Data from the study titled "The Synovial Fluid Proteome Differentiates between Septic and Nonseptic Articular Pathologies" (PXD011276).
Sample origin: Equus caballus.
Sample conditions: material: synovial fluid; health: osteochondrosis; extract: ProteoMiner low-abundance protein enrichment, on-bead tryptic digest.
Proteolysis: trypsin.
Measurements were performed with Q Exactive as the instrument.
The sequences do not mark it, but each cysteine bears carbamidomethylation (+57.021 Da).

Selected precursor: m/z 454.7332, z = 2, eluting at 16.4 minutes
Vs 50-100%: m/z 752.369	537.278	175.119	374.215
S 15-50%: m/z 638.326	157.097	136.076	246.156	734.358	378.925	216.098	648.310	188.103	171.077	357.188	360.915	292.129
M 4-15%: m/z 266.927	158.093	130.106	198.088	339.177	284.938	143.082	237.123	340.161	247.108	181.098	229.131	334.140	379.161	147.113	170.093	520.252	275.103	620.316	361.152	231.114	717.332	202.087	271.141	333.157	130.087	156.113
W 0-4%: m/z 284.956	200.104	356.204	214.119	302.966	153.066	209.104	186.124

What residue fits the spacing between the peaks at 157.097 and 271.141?
The spacing of 114.044 matches asparagine (N), whose residue mass is 114.043.

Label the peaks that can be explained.
y1 175.119 | y2 246.156 | y3 374.215 | y4 537.278 | y5 638.326 | y6 752.369 | b2 157.097 | b3 271.141 | y1-NH3 158.093 | y2-NH3 229.131 | y3-H2O 356.204 | y3-NH3 357.188 | y4-NH3 520.252 | y5-H2O 620.316 | internal-VN-CO 186.124 | internal-NT-CO 188.103 | internal-NT-H2O 198.088 | internal-QA 200.104 | internal-VN 214.119 | internal-NT 216.098 | internal-YQ 292.129 | internal-NTY-H2O 361.152 | internal-NTY 379.161 | imm. Y 136.076

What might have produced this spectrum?
GVNTYQAR (prob. 0.99)

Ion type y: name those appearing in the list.
y1, y2, y3, y4, y5 and y6.

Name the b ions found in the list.
b2 and b3.

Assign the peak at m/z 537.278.
At m/z 537.278 the ion is y4, which denotes the last 4 residues (YQAR), charge 1+.